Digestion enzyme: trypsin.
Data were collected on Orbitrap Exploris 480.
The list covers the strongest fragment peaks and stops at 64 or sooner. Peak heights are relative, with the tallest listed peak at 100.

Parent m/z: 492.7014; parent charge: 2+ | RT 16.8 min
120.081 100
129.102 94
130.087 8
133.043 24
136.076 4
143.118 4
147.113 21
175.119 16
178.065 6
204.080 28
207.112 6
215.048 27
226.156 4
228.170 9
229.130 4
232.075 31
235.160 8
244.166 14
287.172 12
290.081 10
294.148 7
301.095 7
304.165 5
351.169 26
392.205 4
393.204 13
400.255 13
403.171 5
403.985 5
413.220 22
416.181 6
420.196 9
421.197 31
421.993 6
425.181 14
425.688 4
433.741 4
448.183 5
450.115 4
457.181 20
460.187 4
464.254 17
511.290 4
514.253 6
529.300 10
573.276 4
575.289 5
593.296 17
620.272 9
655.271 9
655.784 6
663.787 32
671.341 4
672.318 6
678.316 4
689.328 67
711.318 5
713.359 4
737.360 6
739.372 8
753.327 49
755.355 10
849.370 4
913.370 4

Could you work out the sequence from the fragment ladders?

The precursor ion (m/z 492.7014, charge 2+) has a neutral mass of 983.388 Da.

From a start of water plus a proton (19.018), the y ions read from the C-terminal end:
y1 147.113: +128.095 = K
y2 294.148: +147.035 = M(+15.99)
y3 351.169: +57.021 = G
y4 464.254: +113.085 = L/I
y5 593.296: +129.042 = E
y6 753.327: +160.031 = C(+57.02)
Delta (MH+ - last y): 231.07 = a gap, perhaps A + C(+57.02)

The steps fix [gap 231.07]C(cam)ELGM(ox)K, where a mass stands for residues that they leave open. I and L are not distinguished.

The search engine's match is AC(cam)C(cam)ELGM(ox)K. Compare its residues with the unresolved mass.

231.07 Da is AC(cam), whose residues add up to 231.068.
Total: 983.387 Da calculated, 983.388 Da from the precursor.

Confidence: 99%
Labelled peaks:
y(1)	147.113
y(2)	294.148
y(3)	351.169
y(4)	464.254
y(5)	593.296
y(6)	753.327
y(7)(2+)	457.181
b(2)	232.075
y(1)-18	129.102
y(1)-17	130.087
y(3)-64	287.172
y(4)-64	400.255
y(5)-64	529.300
y(5)-18	575.289
y(6)-64	689.328
y(7)-64(2+)	425.181
a(2)	204.080
int(C(cam)C(cam)E)	450.115
int(C(cam)ELG)	460.187
imm C(cam)	133.043